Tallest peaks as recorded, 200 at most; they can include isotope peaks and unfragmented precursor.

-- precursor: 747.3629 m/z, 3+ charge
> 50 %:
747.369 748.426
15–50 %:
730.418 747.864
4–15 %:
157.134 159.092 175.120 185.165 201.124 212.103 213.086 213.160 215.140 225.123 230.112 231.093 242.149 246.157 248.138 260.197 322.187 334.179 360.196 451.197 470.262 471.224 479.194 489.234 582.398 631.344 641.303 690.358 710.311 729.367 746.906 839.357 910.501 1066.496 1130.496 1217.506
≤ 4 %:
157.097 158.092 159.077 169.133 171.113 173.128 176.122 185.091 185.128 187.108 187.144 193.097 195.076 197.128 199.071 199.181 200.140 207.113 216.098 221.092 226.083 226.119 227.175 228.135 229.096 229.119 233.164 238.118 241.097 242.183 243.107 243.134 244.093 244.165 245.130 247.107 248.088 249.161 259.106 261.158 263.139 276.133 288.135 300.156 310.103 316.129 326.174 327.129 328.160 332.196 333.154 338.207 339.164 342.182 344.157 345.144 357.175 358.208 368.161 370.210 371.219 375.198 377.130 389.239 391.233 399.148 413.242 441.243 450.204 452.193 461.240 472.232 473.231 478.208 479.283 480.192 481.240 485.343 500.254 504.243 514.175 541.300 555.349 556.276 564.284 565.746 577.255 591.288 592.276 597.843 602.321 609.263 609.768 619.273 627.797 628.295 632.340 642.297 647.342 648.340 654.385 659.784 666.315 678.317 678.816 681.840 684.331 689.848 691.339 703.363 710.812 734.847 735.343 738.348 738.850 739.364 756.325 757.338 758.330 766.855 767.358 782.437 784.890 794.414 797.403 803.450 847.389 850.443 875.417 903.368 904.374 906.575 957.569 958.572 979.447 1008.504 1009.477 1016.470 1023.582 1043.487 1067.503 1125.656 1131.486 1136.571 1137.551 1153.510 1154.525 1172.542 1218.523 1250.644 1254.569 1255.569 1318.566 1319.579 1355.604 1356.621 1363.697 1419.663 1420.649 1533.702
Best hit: QFGYLVLTTSGGIM[+15.9949]DHEEAR
Chance of being right: 99%
PTMs: oxidation on M14 | Calculated mass: 2239.0579 Da | Share of listed intensity explained: 19% | Bond coverage: 14 of 19 | Neutral mass: 2239.067 Da
Interpreted peaks:
ion	m/z
y1	175.120
b4-NH3	479.194
y5	641.303
b6-H2O	690.358
y2	246.157
a2	248.138
y11	1217.506
internal GYL	334.179
y13++	710.311
y10	1130.496
y10-CH4SO	1066.496
y11++	609.263
y14++	766.855
y12++	659.784
b2-NH3	259.106
y12-CH4SO	1254.569
b5-NH3	592.276
y7	903.368
b5-H2O	591.288
b3-NH3	316.129
y6	756.325
b2	276.133
y4	504.243
y12 isotope	1319.579
y12	1318.566
y9-CH4SO	1009.477
b4-H2O	478.208
y12-CH4SO isotope	1255.569
y13++ isotope	710.812
y11++ isotope	609.768
y7++	452.193
y14++ isotope	767.358
b7-H2O	803.450
b3	333.154
y13-CH4SO++	678.317
b6-NH3	691.339
y13-CH4SO++ isotope	678.816
y3	375.198
y1-NH3	158.092
y10-CH4SO isotope	1067.503
y14-NH3++	758.330
internal FGY	368.161
y7 isotope	904.374
y1 isotope	176.122
internal GGI	228.135
y10++	565.746

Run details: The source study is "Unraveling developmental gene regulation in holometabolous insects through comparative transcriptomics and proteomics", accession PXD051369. The analysed material came from Bombyx mori. Experimental condition: material: whole animal; time: egg, freshly laid (white); stage: egg. Digestion was done with trypsin. Setup: Orbitrap Exploris 480, HCD.